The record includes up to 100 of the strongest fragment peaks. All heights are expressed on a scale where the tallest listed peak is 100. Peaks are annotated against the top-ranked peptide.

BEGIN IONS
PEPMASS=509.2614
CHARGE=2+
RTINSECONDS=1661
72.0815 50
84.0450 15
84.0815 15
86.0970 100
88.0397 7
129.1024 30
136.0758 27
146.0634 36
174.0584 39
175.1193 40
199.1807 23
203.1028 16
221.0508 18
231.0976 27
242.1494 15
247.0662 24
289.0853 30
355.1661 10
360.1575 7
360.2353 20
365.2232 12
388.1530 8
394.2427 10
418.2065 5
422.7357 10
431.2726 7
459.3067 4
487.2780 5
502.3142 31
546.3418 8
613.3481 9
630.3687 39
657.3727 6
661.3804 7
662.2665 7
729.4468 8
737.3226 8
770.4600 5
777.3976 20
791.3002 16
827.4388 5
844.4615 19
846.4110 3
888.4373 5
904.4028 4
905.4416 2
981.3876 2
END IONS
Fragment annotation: 431.2726 is y3 +QRK | 502.3142 is y4 +A | 630.3687 is y5 +Q | 365.2232 is y6²⁺ +V | 844.4615 is y7 +D | 422.7357 is y7²⁺ | 174.0584 is b1 +[Acetyl]-M | 289.0853 is b2 +D | 388.1530 is b3 +V | 129.1024 is y1-H2O | 613.3481 is y5-NH3 | 827.4388 is y7-NH3 | 146.0634 is a1 | 360.1575 is a3 | 72.0815 is imm. V | 84.0450 is imm. Q-NH3 | 84.0815 is imm. K-NH3 | 88.0397 is imm. D
What it could be:
- [Acetyl]-MDVQAQRK (confidence 99%)
Modified residues: acetylation on the N-terminus | Chemical formula: C41H72N14O14S | Error: +0.9 ppm | Matched intensity: 45% | Backbone bonds with an ion: 5 of 7 | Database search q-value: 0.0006 | Observed mass: 1016.508 Da | Residues whose order the peaks leave open: Q6-K8

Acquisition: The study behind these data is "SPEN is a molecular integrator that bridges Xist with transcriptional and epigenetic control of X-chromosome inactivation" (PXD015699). Sample source (organism): Mus musculus. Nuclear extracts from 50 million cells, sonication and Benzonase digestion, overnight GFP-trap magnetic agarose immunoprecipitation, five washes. Sample details: material: nuclear extract; extract: GFP-trap immunoprecipitate. Proteins were subjected to digestion with trypsin. Data were collected with HCD fragmentation on Q Exactive HF-X.